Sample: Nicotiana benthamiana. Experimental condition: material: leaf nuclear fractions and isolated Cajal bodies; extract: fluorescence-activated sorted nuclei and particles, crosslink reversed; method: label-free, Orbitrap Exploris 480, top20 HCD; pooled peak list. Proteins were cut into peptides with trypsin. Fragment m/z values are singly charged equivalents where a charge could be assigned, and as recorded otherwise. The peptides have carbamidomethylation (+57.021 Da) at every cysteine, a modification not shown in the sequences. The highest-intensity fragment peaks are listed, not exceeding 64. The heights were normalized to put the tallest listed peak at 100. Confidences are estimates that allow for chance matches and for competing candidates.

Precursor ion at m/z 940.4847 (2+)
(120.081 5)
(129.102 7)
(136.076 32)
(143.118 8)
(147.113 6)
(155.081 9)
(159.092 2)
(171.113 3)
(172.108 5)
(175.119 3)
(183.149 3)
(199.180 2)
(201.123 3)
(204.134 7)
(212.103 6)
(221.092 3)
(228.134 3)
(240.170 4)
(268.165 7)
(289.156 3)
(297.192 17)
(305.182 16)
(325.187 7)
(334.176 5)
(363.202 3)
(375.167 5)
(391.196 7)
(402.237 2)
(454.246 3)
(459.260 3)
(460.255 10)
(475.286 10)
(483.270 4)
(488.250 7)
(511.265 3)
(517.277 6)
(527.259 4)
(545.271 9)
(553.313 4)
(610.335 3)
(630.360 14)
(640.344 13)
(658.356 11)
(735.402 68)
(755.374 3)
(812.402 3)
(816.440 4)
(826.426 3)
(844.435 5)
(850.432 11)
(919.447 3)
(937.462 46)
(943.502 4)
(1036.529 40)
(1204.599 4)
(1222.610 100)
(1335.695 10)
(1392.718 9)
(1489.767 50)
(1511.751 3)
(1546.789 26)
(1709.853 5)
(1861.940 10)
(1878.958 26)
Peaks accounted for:
147.113 y(1)+
204.134 y(2)+
305.182 y(3)+
475.286 y(5)+
735.402 y(7)+
850.432 y(8)+
937.462 y(9)+
1036.529 y(10)+
1222.610 y(11)+
1335.695 y(12)+
1392.718 y(13)+
1489.767 y(14)+
1546.789 y(15)+
1709.853 y(16)+
171.113 b(2)+
334.176 b(3)+
391.196 b(4)+
488.250 b(5)+
545.271 b(6)+
658.356 b(7)+
844.435 b(8)+
943.502 b(9)+
129.102 y(1)-H2O+
919.447 y(9)-H2O+
1204.599 y(11)-H2O+
527.259 b(6)-H2O+
640.344 b(7)-H2O+
826.426 b(8)-H2O+
143.118 a(2)+
363.202 a(4)+
460.255 a(5)+
517.277 a(6)+
630.360 a(7)+
816.440 a(8)+
155.081 int(GP)
212.103 int(GPG)
221.092 int(YG)
268.165 int(PGI)
325.187 int(GPGI)
375.167 int(YGPG)
454.246 int(PGIW)
553.313 int(PGIWV)
136.076 Y immonium
159.092 W immonium
Ranked matches:
1. GLYGPGIWVSDPYGLTGK - 99%
Molecular formula: C89H130N20O25; Calculated monoisotopic mass: 1878.9516 Da; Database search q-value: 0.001; Measured neutral mass: 1878.955 Da; Order not shown by the fragments: G1-L2, P12-Y13, G14-L15